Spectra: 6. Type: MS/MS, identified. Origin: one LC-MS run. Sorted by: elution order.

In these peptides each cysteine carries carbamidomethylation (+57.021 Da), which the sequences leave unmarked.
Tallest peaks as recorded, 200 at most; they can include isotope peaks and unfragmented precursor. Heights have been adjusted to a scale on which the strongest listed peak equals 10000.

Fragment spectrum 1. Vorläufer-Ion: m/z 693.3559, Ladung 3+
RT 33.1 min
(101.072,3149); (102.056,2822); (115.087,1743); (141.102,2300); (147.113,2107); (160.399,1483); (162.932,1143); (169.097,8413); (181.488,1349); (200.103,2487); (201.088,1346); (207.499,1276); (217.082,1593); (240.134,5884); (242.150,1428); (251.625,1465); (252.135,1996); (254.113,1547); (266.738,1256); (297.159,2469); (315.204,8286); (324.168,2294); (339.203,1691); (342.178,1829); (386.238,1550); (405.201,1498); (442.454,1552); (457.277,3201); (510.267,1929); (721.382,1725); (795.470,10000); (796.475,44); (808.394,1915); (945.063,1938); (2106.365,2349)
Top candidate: QAAAPATQSEAGAEPAAVAAPAK
Chance of being right: 90%
Calculated mass: 2077.0440 Da
Fragment annotation: 147.113 = y1; 315.204 = y3; 386.238 = y4; 457.277 = y5; 795.470 = y9; 200.103 = b2; 342.178 = b4; 510.267 = b6; 254.113 = b3-NH3; 324.168 = b4-H2O; 808.394 = b9-H2O; 101.072 = a1; 141.102 = internal AP-CO; 169.097 = internal AP; 201.088 = internal EA; 217.082 = internal SE; 240.134 = internal AAP; 242.150 = internal AAV; 339.203 = internal PAAV; 102.056 = immonium E; 796.475 = y9+i

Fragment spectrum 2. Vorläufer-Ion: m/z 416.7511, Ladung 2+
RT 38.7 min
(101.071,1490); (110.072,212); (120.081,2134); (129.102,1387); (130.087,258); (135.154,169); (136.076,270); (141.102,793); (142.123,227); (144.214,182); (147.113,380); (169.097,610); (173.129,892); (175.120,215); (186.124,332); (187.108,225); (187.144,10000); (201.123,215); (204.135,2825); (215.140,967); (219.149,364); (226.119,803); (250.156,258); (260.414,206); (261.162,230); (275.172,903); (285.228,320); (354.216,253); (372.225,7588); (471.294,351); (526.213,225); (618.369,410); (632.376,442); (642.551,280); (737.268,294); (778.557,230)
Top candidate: TLFVPAGK
Chance of being right: 99%
Calculated mass: 831.4854 Da
Fragment annotation: 147.113 = y1; 204.135 = y2; 275.172 = y3; 372.225 = y4; 471.294 = y5; 215.140 = b2; 129.102 = y1-H2O; 130.087 = y1-NH3; 186.124 = y2-H2O; 187.108 = y2-NH3; 354.216 = y4-H2O; 187.144 = a2; 141.102 = internal PA-CO; 169.097 = internal PA; 226.119 = internal PAG; 261.162 = internal LF; 120.081 = immonium F

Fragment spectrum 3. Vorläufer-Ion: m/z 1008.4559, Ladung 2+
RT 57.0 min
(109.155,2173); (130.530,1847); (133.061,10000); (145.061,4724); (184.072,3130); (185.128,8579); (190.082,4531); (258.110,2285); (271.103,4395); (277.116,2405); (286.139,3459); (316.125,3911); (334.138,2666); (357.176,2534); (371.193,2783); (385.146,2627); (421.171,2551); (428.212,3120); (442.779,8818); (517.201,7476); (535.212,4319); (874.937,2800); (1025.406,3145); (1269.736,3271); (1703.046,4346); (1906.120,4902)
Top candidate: IAVDAASSYMSSQGLGGSGSGN
Chance of being right: 90%
Calculated mass: 2014.8902 Da
Fragment annotation: 133.061 = y1; 190.082 = y2; 277.116 = y3; 334.138 = y4; 421.171 = y5; 535.212 = y7; 185.128 = b2; 316.125 = y4-H2O; 517.201 = y7-H2O; 145.061 = internal GS; 258.110 = internal DAA; 286.139 = internal AVD; 357.176 = internal AVDA

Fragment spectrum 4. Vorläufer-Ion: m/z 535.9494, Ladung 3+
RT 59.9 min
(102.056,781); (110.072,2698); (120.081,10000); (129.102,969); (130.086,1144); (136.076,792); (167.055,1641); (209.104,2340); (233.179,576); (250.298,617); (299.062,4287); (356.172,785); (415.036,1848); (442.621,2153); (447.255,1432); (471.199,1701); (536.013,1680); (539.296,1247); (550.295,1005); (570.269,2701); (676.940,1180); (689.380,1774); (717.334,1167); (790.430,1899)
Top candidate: AHFDVFVTELSGGVK
Chance of being right: 99%
Calculated mass: 1604.8199 Da
Fragment annotation: 447.255 = y5; 689.380 = y7; 790.430 = y8; 209.104 = b2; 356.172 = b3; 471.199 = b4; 570.269 = b5; 717.334 = b6; 129.102 = y1-H2O; 130.086 = y1-NH3; 102.056 = immonium E; 110.072 = immonium H; 120.081 = immonium F

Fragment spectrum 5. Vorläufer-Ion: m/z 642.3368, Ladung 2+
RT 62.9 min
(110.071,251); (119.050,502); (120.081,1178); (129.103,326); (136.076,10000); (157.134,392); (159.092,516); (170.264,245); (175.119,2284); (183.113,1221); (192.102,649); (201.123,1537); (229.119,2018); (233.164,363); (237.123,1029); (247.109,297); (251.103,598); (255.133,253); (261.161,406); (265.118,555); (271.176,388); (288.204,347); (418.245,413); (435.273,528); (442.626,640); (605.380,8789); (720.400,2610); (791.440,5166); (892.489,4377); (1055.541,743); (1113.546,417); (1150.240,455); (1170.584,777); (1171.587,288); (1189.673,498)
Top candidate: LDYTADGLFLR
Chance of being right: 99%
Calculated mass: 1282.6558 Da
Fragment annotation: 175.119 = y1; 288.204 = y2; 435.273 = y3; 605.380 = y5; 720.400 = y6; 791.440 = y7; 892.489 = y8; 1055.541 = y9; 1170.584 = y10; 229.119 = b2; 271.176 = y2-NH3; 418.245 = y3-NH3; 201.123 = a2; 233.164 = internal LF-CO; 237.123 = internal YT-CO; 247.109 = internal YT-H2O; 261.161 = internal LF; 265.118 = internal YT; 120.081 = immonium F; 136.076 = immonium Y; 1171.587 = y10+i

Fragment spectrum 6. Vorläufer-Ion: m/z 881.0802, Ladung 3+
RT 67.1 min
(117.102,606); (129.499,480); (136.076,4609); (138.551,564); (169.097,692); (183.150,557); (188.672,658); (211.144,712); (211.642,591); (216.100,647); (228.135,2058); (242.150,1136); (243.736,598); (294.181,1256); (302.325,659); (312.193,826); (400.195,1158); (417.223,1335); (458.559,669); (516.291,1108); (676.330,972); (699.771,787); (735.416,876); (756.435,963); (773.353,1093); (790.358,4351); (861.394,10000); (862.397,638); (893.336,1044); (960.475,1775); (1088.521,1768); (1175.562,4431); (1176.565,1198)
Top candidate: VQSDGTLCPLTYMSGAVANCVQGGR
Chance of being right: 90%
Calculated mass: 2640.2094 Da
Fragment annotation: 417.223 = y4; 516.291 = y5; 676.330 = y6; 790.358 = y7; 960.475 = y9; 1088.521 = y11; 1175.562 = y12; 228.135 = b2; 861.394 = b8; 400.195 = y4-NH3; 773.353 = y7-NH3; 183.150 = internal PL-CO; 211.144 = internal PL; 216.100 = internal QS; 242.150 = internal AVA; 294.181 = internal PLT-H2O; 312.193 = internal PLT; 136.076 = immonium Y; 862.397 = b8+i; 1176.565 = y12+i

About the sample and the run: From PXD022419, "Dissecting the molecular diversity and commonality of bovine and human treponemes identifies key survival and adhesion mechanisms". Sample details: material: cell pellet. Peptides were produced with trypsin as the protease. MS/MS acquired on Q Exactive.